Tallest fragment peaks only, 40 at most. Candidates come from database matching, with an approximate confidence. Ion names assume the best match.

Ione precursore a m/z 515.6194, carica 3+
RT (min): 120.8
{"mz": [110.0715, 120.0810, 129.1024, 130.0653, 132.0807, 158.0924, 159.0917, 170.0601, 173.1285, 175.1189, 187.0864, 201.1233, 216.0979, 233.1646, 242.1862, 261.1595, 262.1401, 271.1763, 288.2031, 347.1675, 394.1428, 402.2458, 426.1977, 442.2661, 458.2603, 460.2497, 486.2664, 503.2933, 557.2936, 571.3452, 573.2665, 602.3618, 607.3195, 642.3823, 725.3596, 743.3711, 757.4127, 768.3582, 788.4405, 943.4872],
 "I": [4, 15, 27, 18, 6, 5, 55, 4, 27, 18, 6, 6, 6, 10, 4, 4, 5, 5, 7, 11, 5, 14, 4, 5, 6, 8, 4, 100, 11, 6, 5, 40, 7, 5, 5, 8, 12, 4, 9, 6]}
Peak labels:
m/z 158.0924: y1-NH3
m/z 159.0917: immonium W
m/z 173.1285: a2
m/z 175.1189: y1
m/z 201.1233: b2
m/z 216.0979: internal TN
m/z 242.1862: internal IK
m/z 271.1763: y2-NH3
m/z 288.2031: y2
m/z 402.2458: y3
m/z 442.2661: internal KELA
m/z 458.2603: b4
m/z 486.2664: y4-NH3
m/z 503.2933: y4
m/z 571.3452: b5
m/z 602.3618: y5
m/z 642.3823: b6
m/z 757.4127: b7
m/z 788.4405: y6
m/z 943.4872: b8
Peptide matches:
* SIKELADWVTNLR (firm)
Mods: none
Chemical formula: C69H113N19O21
Theoretical neutral mass: 1543.8358 Da
Mass error: +0.3 ppm
Bond coverage: 10 of 12
Protein's organism: Dicentrarchus labrax
Observed mass: 1543.836 Da
Order not fixed by the main ion series: S1-I2, K3-E4

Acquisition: Sampled organism(s): Dicentrarchus labrax. Recorded for this sample: material: liver; time: 85 days of feeding. Proteins were digested with trypsin. The spectra were recorded on Q Exactive.